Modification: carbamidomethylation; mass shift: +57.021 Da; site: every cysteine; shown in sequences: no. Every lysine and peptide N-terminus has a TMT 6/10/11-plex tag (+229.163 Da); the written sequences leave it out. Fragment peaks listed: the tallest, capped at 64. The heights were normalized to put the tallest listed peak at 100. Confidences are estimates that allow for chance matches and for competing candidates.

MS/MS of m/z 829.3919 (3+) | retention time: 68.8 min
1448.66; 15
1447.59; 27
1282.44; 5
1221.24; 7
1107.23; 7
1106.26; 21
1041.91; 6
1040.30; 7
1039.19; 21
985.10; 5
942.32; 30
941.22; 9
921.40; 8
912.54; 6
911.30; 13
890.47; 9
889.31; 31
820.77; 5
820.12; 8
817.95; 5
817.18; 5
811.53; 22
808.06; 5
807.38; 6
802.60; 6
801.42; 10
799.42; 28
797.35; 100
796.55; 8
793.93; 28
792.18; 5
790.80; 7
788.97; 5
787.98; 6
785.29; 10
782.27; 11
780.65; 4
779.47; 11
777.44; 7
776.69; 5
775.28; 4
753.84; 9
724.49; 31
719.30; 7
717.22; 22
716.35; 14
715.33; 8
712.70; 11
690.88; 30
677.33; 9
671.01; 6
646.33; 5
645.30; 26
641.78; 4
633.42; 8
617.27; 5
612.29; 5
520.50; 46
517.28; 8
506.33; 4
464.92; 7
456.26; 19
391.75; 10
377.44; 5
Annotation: b5(2+) 391.75, b6(2+) 456.26, b7(2+) 520.50, a4 617.27, b9(2+) 633.42, y6 or b4 645.30, b10(2+) 690.88, y13-H2O(2+) 715.33, b11(2+) 719.30, y13(2+) 724.49, y7-NH3 775.28, y14-H2O(2+) 779.47, b5 782.27, y7 792.18, b12(2+) 799.42, y8 889.31, y8+i 890.47, b6 911.30, y16(2+) or b14(2+) 921.40, b15-H2O(2+) or b15-NH3(2+) 941.22, b7 1039.19, b7+i 1040.30, b17(2+) 1041.91, y10 1106.26, y10+i 1107.23, y13 1447.59, y13+i 1448.66
Peptide call: SEAQHEQPEDGCPFGALTQR
Chance of being right: 99%
Modified residues: only the fixed ones
Chemical formula: C101[13C]4H161N30[15N]O37S
Explained intensity: 51%
Backbone bonds with an ion: 9 of 19
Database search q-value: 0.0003
Protein: Transcriptional adapter 3 (TADA3, O75528)
Position in protein: 244-263
Protein's organism: Homo sapiens
Order not fixed by the main ion series: S1-H5, P8-E9, F14-L17, T18-R20

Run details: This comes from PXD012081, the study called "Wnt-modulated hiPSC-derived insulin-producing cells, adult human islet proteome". The sample was prepared from Homo sapiens. Experimental condition: run type: fraction series; material: hiPSC-derived pancreatic endocrine cells and adult pancreatic islets (mixed in TMT pool); extract: basic pH reversed-phase peptide fraction. Protease: trypsin. Instrument = Orbitrap Fusion; fragmentation = CID. Fragment m/z values are accurate only to about 0.5.